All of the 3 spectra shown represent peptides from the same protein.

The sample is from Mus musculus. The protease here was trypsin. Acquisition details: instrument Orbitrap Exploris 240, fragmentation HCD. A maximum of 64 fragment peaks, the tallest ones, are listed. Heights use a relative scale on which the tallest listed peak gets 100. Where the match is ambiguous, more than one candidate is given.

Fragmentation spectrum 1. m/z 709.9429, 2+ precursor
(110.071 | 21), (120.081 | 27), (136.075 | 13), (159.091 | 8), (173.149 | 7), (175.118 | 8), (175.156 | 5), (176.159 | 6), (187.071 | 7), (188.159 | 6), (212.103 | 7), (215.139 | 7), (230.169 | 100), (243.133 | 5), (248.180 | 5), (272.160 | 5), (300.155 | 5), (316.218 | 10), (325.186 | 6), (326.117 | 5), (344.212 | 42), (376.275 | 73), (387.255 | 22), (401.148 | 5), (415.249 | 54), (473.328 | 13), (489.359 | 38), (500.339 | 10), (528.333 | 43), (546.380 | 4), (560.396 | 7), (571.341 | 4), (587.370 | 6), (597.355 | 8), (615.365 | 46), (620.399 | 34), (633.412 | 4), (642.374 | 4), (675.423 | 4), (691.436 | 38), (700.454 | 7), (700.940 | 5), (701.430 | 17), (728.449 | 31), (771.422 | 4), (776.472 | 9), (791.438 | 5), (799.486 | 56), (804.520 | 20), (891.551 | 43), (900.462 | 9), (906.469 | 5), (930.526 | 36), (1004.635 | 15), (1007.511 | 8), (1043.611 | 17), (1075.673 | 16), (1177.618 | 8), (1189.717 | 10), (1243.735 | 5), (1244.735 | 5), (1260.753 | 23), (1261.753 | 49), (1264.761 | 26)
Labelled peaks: 376.275 [y1 +K(tmt)] | 489.359 [y2 +L] | 620.399 [y3 +M] | 691.436 [y4 +A] | 804.520 [y5 +L] | 891.551 [y6 +S] | 1004.635 [y7 +L] | 1075.673 [y8 +A] | 344.212 [b1 +(tmt)-N] | 415.249 [b2 +A] | 528.333 [b3 +L] | 615.365 [b4 +S] | 728.449 [b5 +L] | 799.486 [b6 +A] | 930.526 [b7 +M] | 1043.611 [b8 +L] | 597.355 [b4-18] | 316.218 [a1] | 387.255 [a2] | 500.339 [a3] | 587.370 [a4] | 700.454 [a5] | 700.940 [precursor-18^2] | 701.430 [precursor-17^2] | 272.160 [internal ALS] | 230.169 [intact tag]
Proposed peptides: {"(tmt)-NALSLAMLK(tmt)": "confident"}

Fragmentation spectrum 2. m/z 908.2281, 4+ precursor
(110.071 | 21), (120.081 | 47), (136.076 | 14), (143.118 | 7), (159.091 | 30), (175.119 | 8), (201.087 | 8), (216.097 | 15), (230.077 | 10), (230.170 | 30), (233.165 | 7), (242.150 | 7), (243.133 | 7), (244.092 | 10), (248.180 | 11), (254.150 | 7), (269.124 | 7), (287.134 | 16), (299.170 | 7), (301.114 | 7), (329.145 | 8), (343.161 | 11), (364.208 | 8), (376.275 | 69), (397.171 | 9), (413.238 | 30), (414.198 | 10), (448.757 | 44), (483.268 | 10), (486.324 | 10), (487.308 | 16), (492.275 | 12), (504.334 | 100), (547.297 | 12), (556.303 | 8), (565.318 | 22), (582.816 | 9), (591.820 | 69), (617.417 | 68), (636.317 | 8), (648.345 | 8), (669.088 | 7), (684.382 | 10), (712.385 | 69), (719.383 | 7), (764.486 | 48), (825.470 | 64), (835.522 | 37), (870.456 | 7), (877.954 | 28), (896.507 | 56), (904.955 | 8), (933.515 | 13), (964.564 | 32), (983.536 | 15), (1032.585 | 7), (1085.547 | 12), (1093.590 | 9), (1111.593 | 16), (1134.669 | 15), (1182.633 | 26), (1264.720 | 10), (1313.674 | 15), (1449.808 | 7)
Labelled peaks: 376.275 [y1 +K(tmt)] | 504.334 [y2 +Q] | 617.417 [y3 +I] | 764.486 [y4 +F] | 835.522 [y5 +A] | 964.564 [y6 +E] | 1134.669 [y8 +GI] | 565.318 [b3 +(tmt)-TAY] | 712.385 [b4 +F] | 825.470 [b5 +L] | 896.507 [b6 +A] | 983.536 [b7 +S] | 1111.593 [b8 +Q] | 1182.633 [b9 +A] | 1313.674 [b10 +M] | 486.324 [y2-18] | 487.308 [y2-17] | 1093.590 [b8-18] | 201.087 [internal EA] | 216.097 [internal SQ] | 230.077 [internal DN] | 242.150 [internal LQ] | 243.133 [internal IE] | 244.092 [internal QD] | 269.124 [internal ASQ-18] | 287.134 [internal ASQ] | 299.170 [internal NLA] | 301.114 [internal QDG] | 329.145 [internal VDN] | 343.161 [internal DNL] | 414.198 [internal DNLA] | 120.081 [imm F] | 136.076 [imm Y] | 230.170 [intact tag]
Proposed peptides: {"(tmt)-TAYFLASQAMVDNLALQDGQEGIEAFIQK(tmt)": "confident"}

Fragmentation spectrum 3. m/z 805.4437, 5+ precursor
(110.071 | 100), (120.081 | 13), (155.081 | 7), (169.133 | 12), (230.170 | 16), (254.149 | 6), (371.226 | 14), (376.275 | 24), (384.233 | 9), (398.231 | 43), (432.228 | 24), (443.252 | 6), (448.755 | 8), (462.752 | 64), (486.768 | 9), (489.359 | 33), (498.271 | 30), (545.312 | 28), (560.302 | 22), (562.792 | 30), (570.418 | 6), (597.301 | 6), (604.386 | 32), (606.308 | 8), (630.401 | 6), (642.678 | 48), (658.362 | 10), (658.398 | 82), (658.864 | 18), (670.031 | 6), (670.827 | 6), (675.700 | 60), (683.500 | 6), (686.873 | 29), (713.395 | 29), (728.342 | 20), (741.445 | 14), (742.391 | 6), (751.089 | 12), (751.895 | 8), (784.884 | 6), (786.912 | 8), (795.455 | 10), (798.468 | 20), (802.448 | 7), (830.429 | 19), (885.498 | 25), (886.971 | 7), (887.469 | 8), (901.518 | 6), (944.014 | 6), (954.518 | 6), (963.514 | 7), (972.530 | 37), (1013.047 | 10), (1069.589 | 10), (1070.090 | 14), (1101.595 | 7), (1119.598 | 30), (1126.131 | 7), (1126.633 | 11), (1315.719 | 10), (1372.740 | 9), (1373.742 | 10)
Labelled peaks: 376.275 [y1 +K(tmt)] | 489.359 [y2 +L] | 604.386 [y3 +D] | 741.445 [y4 +H] | 371.226 [y4^2] | 798.468 [y5 +G] | 885.498 [y6 +S] | 443.252 [y6^2] | 972.530 [y7 +S] | 486.768 [y7^2] | 1119.598 [y8 +F] | 560.302 [y8^2] | 1315.719 [y10 +PV] | 658.362 [y10^2] | 1372.740 [y11 +G] | 686.873 [y11^2] | 786.912 [y13^2 +AE] | 830.429 [y14^2 +S] | 886.971 [y15^2 +I] | 432.228 [b2 +(tmt)-SD] | 545.312 [b3 +I] | 658.398 [b4 +L] | 795.455 [b5 +H] | 398.231 [b5^2] | 462.752 [b6^2 +E] | 498.271 [b7^2 +A] | 562.792 [b8^2 +E] | 606.308 [b9^2 +S] | 670.827 [b10^2 +E] | 728.342 [b11^2 +D] | 784.884 [b12^2 +L] | 963.514 [b13^2 +K(tmt)] | 642.678 [b13^3] | 1013.047 [b14^2 +V] | 675.700 [b14^3] | 1069.589 [b15^2 +I] | 713.395 [b15^3] | 1126.131 [b16^2 +I] | 751.089 [b16^3] | 954.518 [y7-18] | 1101.595 [y8-18] | 742.391 [y12-18^2] | 597.301 [b9-18^2] | 630.401 [a4] | 155.081 [internal GP] | 254.149 [internal GPV] | 570.418 [internal LK(tmt)V] | 683.500 [internal LK(tmt)VI] | 110.071 [imm H] | 120.081 [imm F] | 230.170 [intact tag] | 887.469 [y15^2 isotope] | 1070.090 [b15^2 isotope] | 1126.633 [b16^2 isotope] | 1373.742 [y11 isotope]
Proposed peptides: {"(tmt)-SDILHEAESEDLK(tmt)VIIISAEGPVFSSGHDLK(tmt)": "confident"}

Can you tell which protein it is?
Enoyl-CoA hydratase domain-containing protein 3, mitochondrial (Echdc3, Q9D7J9).

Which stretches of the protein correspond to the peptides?
NALSLAMLK (68-76), SDILHEAESEDLKVIIISAEGPVFSSGHDLK (80-110), TAYFLASQAMVDNLALQDGQEGIEAFIQK (265-293).

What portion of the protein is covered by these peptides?
69/300 residues (23%).